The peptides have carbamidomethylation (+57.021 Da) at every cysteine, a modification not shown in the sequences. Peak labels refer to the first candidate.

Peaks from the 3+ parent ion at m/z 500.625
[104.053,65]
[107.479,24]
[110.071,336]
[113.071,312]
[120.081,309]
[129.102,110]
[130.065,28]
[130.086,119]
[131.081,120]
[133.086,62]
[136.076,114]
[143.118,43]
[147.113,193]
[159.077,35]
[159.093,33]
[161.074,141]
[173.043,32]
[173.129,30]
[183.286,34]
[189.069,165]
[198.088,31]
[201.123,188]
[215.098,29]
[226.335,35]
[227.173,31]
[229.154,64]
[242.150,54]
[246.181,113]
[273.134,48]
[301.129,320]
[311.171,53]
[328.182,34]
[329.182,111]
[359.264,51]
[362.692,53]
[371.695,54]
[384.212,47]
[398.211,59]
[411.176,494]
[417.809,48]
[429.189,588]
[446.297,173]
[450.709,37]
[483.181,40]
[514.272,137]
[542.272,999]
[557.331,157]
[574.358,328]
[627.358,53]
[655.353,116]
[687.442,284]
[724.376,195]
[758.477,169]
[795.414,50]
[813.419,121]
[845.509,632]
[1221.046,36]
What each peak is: 147.113: y1, 246.181: y2, 359.264: y3, 446.297: y4, 574.358: y5, 687.442: y6, 758.477: y7, 845.509: y8, 301.129: b2, 429.189: b3, 215.098: b3^2, 542.272: b4, 655.353: b5, 328.182: b5^2, 371.695: b6^2, 813.419: b7, 129.102: y1-H2O, 130.086: y1-NH3, 229.154: y2-NH3, 557.331: y5-NH3, 411.176: b3-H2O, 724.376: b6-H2O, 362.692: b6-H2O^2, 795.414: b7-H2O, 398.211: b7-H2O^2, 273.134: a2, 627.358: a5, 131.081: SA-CO internal, 159.077: SA internal, 173.129: LS-CO internal, 201.123: LS internal, 227.173: LL internal, 242.150: QL internal, 311.171: LQS-H2O internal, 329.182: LQS internal, 110.071: immonium H, 136.076: immonium Y
Peptide: HYQLLSALQSLVK (prob. 0.99)
Theoretical neutral mass: 1498.8508 Da
Backbone bonds with an ion: 11 of 12
Measured neutral mass: 1498.853 Da
Stretches of unproven order: H1-Y2

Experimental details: The sample analysed here came from Homo sapiens. Sample details: material: peripheral blood mononuclear cell nuclear extract; treatment: none (nuclear proteome); extract: nuclear extract, FASP digest; method: label-free, SAX fractionation; fraction: SAX pH 4. Proteolysis was carried out with trypsin. MS2 fragmentation method: HCD.